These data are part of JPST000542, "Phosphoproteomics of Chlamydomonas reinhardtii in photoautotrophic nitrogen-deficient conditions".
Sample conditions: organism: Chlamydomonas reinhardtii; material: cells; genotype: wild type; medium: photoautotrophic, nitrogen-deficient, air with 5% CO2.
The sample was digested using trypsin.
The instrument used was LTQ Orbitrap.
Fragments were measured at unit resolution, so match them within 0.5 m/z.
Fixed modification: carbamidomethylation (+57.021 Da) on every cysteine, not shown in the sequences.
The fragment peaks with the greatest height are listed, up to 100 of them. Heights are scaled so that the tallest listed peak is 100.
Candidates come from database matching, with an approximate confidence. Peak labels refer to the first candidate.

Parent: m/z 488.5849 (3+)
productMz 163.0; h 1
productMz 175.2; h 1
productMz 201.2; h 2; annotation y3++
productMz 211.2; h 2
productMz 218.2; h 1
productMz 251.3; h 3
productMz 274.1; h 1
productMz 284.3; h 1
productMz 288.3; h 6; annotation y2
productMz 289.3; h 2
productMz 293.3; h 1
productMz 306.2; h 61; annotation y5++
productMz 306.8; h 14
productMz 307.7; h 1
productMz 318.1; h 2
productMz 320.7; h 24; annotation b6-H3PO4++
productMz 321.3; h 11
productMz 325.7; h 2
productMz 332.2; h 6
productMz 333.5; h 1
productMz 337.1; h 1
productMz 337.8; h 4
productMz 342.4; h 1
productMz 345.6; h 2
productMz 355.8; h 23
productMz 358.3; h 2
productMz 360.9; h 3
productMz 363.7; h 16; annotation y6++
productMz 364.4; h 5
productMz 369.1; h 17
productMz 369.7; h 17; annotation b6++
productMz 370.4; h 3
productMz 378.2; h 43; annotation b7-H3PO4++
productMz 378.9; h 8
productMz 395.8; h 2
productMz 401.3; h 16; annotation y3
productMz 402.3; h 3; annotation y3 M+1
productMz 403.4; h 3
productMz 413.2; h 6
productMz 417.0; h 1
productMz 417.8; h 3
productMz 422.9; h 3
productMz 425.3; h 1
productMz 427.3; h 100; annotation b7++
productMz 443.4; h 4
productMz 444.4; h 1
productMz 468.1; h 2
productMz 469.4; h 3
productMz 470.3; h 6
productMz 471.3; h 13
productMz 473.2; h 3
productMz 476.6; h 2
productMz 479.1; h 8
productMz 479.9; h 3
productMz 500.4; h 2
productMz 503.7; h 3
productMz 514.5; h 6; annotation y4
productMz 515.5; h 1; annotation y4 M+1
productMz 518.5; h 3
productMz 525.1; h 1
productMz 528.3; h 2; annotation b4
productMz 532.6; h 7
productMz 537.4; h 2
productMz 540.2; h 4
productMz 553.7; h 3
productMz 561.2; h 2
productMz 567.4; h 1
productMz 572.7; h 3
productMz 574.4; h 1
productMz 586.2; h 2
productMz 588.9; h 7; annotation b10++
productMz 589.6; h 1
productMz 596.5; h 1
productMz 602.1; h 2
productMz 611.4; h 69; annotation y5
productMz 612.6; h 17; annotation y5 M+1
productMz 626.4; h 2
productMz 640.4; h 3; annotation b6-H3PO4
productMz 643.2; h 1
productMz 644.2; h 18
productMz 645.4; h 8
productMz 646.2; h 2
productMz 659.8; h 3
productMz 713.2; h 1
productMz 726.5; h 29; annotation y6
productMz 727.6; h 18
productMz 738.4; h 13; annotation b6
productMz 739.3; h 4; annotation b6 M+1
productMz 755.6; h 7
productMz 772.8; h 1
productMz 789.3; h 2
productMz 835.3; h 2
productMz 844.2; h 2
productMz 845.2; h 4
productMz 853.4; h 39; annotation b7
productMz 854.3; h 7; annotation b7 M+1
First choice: GRM(+15.99)S(+79.97)PLDPLLLR
How sure: confident
Mods: oxidation on M3 and phosphorylation on S4
Error: -2.6 ppm
Intensity explained: 62%
Bonds covered: 6 of 11
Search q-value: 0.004
Observed mass: 1462.733 Da
Order not fixed by the main ion series: G1-S4, P5-L6, L11-R12